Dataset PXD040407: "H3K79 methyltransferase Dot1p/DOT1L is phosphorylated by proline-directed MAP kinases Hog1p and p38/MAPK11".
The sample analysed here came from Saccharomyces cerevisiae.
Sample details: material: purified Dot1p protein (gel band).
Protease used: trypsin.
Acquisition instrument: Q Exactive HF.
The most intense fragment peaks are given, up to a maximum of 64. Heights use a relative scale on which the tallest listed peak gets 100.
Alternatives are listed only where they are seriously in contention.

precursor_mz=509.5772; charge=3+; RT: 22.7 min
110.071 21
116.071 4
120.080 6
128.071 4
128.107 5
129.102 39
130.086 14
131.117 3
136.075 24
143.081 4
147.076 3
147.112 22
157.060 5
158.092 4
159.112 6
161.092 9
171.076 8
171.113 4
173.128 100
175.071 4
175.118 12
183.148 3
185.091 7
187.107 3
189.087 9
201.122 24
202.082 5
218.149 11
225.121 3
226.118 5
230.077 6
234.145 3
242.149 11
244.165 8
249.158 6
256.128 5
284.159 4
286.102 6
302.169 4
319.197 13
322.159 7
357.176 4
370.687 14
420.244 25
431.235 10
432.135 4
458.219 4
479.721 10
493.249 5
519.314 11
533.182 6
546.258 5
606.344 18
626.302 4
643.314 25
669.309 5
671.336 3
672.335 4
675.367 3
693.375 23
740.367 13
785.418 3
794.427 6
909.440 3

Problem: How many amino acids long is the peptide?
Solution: The peptide has 15 residues.

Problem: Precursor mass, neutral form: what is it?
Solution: 1525.710 Da, from (m/z − 1.00728) × 3.

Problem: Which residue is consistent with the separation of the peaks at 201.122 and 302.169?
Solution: The observed gap, 101.047, agrees with the residue mass of threonine (T), 101.048.

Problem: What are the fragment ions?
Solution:
129.10 y1-H2O
130.09 y1-NH3
147.08 int SS-CO
147.11 y1
157.06 int SS-H2O
159.11 int SV-CO
161.09 int TS-CO
171.08 int TS-H2O
173.13 a2
175.07 int SS
187.11 int SV
189.09 int TS
201.12 b2
202.08 int DN-CO
218.15 y2
230.08 int DN
284.16 b3-H2O
302.17 b3
319.20 y3
420.24 y4
432.14 int SDND
519.31 y5
606.34 y6
675.37 y7-H2O
693.38 y7
794.43 y8

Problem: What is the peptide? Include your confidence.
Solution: SLTSDNDTSSVTTAK, probability 99%

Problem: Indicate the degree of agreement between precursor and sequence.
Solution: The m/z should be 509.5775 in theory, so the error is -0.6 ppm.